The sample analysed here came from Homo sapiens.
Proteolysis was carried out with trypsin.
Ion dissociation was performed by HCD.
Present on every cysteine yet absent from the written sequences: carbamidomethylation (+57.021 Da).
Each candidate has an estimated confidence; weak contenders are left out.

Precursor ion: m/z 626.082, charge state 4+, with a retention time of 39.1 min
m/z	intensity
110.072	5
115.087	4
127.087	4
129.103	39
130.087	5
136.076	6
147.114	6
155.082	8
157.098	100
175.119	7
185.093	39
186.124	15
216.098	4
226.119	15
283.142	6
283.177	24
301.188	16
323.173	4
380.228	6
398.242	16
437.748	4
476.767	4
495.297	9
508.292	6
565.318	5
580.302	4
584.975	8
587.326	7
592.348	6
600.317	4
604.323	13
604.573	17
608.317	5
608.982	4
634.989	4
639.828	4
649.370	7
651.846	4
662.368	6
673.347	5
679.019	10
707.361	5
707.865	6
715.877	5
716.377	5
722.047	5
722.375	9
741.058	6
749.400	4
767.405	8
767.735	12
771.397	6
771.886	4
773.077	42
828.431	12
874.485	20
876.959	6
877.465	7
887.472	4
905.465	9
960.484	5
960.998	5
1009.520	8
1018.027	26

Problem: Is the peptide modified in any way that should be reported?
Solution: Negative.

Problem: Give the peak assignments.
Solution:
ion	m/z
PG-CO internal	127.09
y1-H2O	129.10
y1-NH3	130.09
y1	147.11
PG internal	155.08
a2	157.10
b2	185.09
y2-H2O	186.12
PQ internal	226.12
PQG internal	283.14
y3-H2O	283.18
y3	301.19
PPQ internal	323.17
y4-H2O	380.23
y4	398.24
y9(2+)	437.75
y5	495.30
PGKPQ internal	508.29
y17(3+)	584.98
y12(2+)	587.33
y6	592.35
b12(2+)	600.32
y24(4+)	604.32
y24(4+) isotope	604.57
y7	649.37
y13(2+)	651.85
y20(3+)	679.02
y14-NH3(2+)	707.36
y14-NH3(2+) isotope	707.87
y14(2+)	715.88
y14(2+) isotope	716.38
b8	749.40
y15-NH3(2+)	771.40
y23(3+)	773.08
y16(2+)	828.43
y9	874.49
y17(2+)	876.96
y17(2+) isotope	877.47
y18(2+)	905.47
y20-NH3(2+)	1009.52
y20(2+)	1018.03

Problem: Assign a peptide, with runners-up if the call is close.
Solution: SPPGKPQGPPQQEGNKPQGPPPPGK
Probability: 99%